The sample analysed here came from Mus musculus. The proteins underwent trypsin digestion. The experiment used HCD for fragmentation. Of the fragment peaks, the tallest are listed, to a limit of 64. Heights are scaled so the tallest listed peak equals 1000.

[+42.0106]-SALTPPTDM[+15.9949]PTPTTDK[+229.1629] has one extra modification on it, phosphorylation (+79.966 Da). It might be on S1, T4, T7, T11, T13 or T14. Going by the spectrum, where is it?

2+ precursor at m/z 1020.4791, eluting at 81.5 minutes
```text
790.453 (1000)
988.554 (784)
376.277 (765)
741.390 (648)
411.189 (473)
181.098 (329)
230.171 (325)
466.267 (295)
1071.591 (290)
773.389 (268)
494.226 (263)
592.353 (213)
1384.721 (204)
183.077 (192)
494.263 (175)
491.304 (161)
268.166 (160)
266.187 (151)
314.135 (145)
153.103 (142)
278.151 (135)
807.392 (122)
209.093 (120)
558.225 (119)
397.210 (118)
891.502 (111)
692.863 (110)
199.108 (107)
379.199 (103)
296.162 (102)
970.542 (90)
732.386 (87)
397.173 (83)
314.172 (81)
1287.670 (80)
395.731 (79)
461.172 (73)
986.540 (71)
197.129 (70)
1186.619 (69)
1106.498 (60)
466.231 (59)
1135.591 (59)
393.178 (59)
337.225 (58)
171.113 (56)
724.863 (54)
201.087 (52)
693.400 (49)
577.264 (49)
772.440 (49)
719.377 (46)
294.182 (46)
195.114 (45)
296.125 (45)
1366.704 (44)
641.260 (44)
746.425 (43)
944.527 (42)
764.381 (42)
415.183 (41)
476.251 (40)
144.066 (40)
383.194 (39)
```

b2 at 201.087 and b3 at 314.172 can be explained by T4 but not by S1. The assignment to T4 agrees with y11 2+ at 724.863 and y12 2+ at 773.389, while the assignment to T7 does not. The site that agrees with y12 2+ at 773.389, y6 at 891.502 and y7 at 988.554 is T4 and not T11. Position of the modification: T4. Written out: [+42.0106]-SALT[+79.9663]PPTDM[+15.9949]PTPTTDK[+229.1629].

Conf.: 98%
Ions assigned: 376.277: y1, 491.304: y2, 592.353: y3, 693.400: y4, 790.453: y5, 891.502: y6, 988.554: y7, 1135.591: y8, 724.863: y11 2+, 773.389: y12 2+, 201.087: b2, 314.172: b3, 772.440: y5-H2O, 970.542: y7-H2O, 1071.591: y8-CH4SO, 1186.619: y9-CH4SO, 1287.670: y10-CH4SO, 1384.721: y11-CH4SO, 692.863: y11-CH4SO 2+, 741.390: y12-CH4SO 2+, 764.381: y12-H2O 2+, 183.077: b2-H2O, 296.162: b3-H2O, 397.210: b4-H3PO4, 494.263: b5-H3PO4, 807.392: b8-H3PO4, 171.113: int. PT-CO, 181.098: int. PT-H2O, 195.114: int. PP, 199.108: int. PT, 296.125: int. PTD-H2O, 314.135: int. PTD, 411.189: int. PPTD, 415.183: int. PTTD, 461.172: int. PTDM[+15.9949], 558.225: int. PPTDM[+15.9949], 230.171: cleaved tag